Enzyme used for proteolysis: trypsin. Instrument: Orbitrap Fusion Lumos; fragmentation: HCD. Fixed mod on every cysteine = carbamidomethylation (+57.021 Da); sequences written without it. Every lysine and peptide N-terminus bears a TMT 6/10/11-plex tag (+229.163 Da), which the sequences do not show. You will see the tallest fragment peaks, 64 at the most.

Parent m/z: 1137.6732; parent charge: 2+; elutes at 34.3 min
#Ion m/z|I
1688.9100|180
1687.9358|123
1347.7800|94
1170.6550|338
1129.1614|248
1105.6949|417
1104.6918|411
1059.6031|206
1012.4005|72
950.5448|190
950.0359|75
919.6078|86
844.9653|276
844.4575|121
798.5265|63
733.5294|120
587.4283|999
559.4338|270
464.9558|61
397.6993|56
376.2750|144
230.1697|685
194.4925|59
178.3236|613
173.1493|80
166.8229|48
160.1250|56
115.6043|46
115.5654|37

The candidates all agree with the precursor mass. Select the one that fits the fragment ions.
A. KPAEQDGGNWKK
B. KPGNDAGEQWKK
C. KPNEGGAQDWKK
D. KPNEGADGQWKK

D, i.e. KPNEGADGQWKK. Compare the matched b and y ions: 7 for A, 7 for B, 9 for C and 11 for D.

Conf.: firm, 99%
Fragment matches:
cleaved tag 230.1697
y1 376.2750
a1 559.4338
b1 587.4283
y2 733.5294
b3 798.5265
y11++ 844.4575
y3 919.6078
b11++ 950.0359
y5 1104.6918
y5 iso1 1105.6949
prec-NH3++ 1129.1614
b7 1170.6550
y8 1347.7800
y11 1687.9358